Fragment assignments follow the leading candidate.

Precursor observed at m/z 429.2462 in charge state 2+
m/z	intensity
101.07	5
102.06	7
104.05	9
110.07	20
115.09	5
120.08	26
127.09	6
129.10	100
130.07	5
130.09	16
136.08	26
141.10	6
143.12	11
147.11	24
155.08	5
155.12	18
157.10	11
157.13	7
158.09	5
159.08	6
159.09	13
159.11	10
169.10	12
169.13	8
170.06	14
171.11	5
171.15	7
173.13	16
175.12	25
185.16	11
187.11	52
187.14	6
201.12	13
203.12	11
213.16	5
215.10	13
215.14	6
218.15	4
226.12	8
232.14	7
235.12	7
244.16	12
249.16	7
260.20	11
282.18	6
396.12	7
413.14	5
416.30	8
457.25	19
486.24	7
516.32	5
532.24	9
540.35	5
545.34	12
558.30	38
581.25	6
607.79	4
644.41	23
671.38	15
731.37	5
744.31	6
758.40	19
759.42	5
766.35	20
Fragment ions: 175.12 y1; 457.25 y4; 558.30 y5; 671.38 y6; 758.40 y7; 187.11 b2; 158.09 y1-NH3; 169.10 b2-H2O; 282.18 b3-H2O; 159.11 a2; 101.07 imm. Q
Peptide: VSITGPQR
Confidence: confident, 99%
Monoisotopic mass: 856.4767 Da
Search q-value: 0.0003
Neutral mass: 856.478 Da
Order not fixed by the main ion series: G5-Q7

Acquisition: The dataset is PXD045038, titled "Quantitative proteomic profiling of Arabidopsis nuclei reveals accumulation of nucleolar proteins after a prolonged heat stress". The sample comes from Arabidopsis thaliana. Experimental condition: strain: Col-0; material: seedling nuclei; time: 15-day-old seedlings; medium: MS medium with 1% sucrose; extract: nuclear protein extract. The enzyme used for digestion was trypsin. These spectra were measured on Q Exactive Plus.